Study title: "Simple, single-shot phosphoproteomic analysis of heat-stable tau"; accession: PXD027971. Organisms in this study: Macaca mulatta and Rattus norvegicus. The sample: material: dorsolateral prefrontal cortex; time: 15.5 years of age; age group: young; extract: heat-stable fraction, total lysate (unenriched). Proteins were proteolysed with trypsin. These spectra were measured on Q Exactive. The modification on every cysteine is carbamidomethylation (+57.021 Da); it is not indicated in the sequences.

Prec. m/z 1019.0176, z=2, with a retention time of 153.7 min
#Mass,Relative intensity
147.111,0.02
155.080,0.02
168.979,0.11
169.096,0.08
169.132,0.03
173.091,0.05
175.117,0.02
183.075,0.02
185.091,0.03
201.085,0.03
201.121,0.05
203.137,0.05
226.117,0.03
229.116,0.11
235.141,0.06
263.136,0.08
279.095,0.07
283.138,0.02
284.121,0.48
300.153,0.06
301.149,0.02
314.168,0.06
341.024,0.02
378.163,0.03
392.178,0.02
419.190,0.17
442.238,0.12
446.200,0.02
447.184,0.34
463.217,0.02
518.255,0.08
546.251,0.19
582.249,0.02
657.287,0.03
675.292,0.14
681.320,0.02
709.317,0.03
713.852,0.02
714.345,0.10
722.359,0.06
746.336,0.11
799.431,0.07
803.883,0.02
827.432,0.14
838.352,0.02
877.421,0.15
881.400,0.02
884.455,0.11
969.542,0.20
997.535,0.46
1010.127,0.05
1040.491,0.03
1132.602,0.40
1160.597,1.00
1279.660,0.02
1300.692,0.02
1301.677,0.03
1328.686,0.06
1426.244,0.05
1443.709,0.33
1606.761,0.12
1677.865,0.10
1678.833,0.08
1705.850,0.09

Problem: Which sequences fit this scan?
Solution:
* GRLDSGQLGLYPAN(deam)YVEAI, almost certain, 99%

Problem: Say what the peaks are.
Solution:
ion	m/z
int(PA)	169.10
int(EA-CO)	173.09
int(EA-H2O)	183.08
int(EA)	201.09
int(LD-CO)	201.12
y2+	203.14
int(LD)	229.12
int(YV-CO)	235.14
int(YV)	263.14
int(N(deam)Y)	279.10
int(PAN(deam))	284.12
int(VEA)	300.15
y3-H2O+	314.17
int(N(deam)YV)	378.16
int(YVE)	392.18
b4+	442.24
int(YPAN(deam))	447.18
int(YVEA)	463.22
int(PAN(deam)YV)	546.25
int(PAN(deam)YVE)	675.29
b14-NH3++	713.85
b7+	714.35
b14++	722.36
a8+	799.43
b15++	803.88
b8+	827.43
y8+	877.42
b9+	884.46
a10+	969.54
b10+	997.54
y9+	1040.49
a11+	1132.60
b11+	1160.60
a13+	1300.69
b13+	1328.69
b14+	1443.71
b15+	1606.76
b16+	1705.85

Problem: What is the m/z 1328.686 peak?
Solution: m/z 1328.686, ion b13+, the first 13 residues (GRLDSGQLGLYPA), charge 1+.

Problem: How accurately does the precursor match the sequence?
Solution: Calc. m/z 1019.0180, error -0.4 ppm.

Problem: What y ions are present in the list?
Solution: y2, y8 and y9.

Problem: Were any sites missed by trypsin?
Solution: 1 left uncut: after R2.